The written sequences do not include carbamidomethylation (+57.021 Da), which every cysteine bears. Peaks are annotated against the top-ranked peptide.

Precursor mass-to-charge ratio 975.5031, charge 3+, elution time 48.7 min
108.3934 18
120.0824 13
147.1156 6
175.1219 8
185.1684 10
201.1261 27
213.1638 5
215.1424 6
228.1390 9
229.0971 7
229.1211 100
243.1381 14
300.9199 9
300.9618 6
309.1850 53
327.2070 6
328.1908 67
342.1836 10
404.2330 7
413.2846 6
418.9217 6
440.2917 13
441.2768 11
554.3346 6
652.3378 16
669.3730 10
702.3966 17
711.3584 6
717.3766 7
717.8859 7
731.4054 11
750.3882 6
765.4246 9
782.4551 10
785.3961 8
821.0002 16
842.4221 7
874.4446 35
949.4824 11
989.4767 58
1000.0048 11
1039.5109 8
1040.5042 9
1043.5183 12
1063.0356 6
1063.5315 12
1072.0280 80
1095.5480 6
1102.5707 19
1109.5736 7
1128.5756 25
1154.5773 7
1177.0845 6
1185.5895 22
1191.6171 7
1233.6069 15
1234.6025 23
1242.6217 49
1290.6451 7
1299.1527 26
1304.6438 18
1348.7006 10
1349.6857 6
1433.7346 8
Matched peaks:
y_1 175.1219
internal-VI-CO 185.1684
a_2 201.1261
internal-VI 213.1638
internal-TI 215.1424
internal-IN 228.1390
internal-NN 229.0971
b_2 229.1211
internal-VIN 327.2070
b_3 328.1908
internal-INN 342.1836
y_4 404.2330
a_4 413.2846
b_4 441.2768
b_6-NH3 652.3378
b_6 669.3730
y_7 702.3966
b_7-NH3 765.4246
b_7 782.4551
y_15(2+) 785.3961
y_16(2+) 842.4221
y_9 874.4446
y_18(2+) 949.4824
y_10 989.4767
y_19(2+) 1000.0048
y_20(2+) 1043.5183
y_21-H2O(2+) 1063.0356
y_21-NH3(2+) 1063.5315
y_21(2+) 1072.0280
y_11 1102.5707
y_22(2+) 1128.5756
y_23-NH3(2+) 1177.0845
y_23(2+) 1185.5895
y_12 1233.6069
y_24(2+) 1242.6217
y_25-NH3(2+) 1290.6451
y_25(2+) 1299.1527
y_13 1304.6438
y_26(2+) 1348.7006
Shortlist: {"VEVINNLGSTTINHQAMIN[Deamidated]GDANISAAR": "near certain, 99%"}
Modifications: deamidation on N19
Elemental formula: C121H202N38O44S
Calculated monoisotopic mass: 2923.4458 Da
Intensity explained: 74%
Backbone bonds with an ion: 19 of 27
Protein: Osmoprotectant ABC transporter substrate-binding protein (RAK27_17100, A0AAW9JYI0)
Stretches of unproven order: V1-E2, T11-I12, H14-Q15, G20-D21, A22-I24, S25-A27

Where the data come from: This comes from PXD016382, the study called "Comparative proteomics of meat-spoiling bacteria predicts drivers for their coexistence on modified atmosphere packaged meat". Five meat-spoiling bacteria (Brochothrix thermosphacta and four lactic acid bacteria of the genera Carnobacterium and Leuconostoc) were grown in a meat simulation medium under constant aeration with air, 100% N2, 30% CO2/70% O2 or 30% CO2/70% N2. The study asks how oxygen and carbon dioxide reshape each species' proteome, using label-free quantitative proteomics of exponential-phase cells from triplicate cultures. Sample details: material: bacterial cells; medium: meat simulation medium; time: exponential growth phase. Digestion: trypsin. The spectra come from Q Exactive HF-X, and fragmentation was by HCD.